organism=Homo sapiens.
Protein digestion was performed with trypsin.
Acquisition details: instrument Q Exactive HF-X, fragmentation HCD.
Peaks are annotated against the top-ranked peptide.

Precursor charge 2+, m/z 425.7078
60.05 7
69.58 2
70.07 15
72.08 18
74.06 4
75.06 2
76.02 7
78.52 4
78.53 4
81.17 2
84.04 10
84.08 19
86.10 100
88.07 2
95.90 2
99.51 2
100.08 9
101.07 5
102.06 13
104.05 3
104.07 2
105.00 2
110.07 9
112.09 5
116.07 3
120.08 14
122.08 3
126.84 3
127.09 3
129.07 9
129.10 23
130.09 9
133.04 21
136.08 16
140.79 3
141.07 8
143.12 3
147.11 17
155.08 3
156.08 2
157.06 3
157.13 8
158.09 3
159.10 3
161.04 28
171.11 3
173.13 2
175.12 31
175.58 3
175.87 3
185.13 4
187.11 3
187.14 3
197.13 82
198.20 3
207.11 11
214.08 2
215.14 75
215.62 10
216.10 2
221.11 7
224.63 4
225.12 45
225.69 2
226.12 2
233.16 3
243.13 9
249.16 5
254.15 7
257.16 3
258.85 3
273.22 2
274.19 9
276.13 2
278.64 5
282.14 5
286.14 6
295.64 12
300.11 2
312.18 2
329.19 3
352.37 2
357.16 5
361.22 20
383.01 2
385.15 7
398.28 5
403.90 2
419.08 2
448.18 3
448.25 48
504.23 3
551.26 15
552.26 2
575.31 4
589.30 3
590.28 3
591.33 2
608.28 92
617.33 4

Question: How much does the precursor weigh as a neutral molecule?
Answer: Result 849.401 Da; calc: (m/z − 1.00728) × 2.

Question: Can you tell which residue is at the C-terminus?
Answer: Arginine (R).

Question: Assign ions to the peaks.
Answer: 60.05 (immonium S) | 72.08 (immonium V) | 84.04 (immonium E-H2O) | 86.10 (immonium L/I) | 102.06 (a1) | 112.09 (immonium R-NH3) | 133.04 (int GC-CO) | 143.12 (int LG-CO) | 158.09 (y1-NH3) | 161.04 (int GC) | 171.11 (int LG) | 175.12 (y1) | 187.11 (int SV) | 215.14 (a2) | 215.62 (y4-H2O^2) | 224.63 (y4^2) | 225.12 (b2-H2O) | 243.13 (b2) | 257.16 (y2-NH3) | 274.19 (y2) | 276.13 (y5^2) | 282.14 (b3-H2O) | 295.64 (y6-H2O^2) | 361.22 (y3) | 385.15 (b4-H2O) | 448.25 (y4) | 551.26 (y5) | 590.28 (y6-H2O) | 608.28 (y6)

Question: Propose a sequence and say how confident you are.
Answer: ELGCSSVR [99%]

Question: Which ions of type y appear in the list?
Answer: y1, y2, y3, y4, y5 and y6.

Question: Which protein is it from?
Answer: Ketosamine-3-kinase (FN3KRP, Q9HA64), residues 8 to 15.

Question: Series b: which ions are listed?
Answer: b2.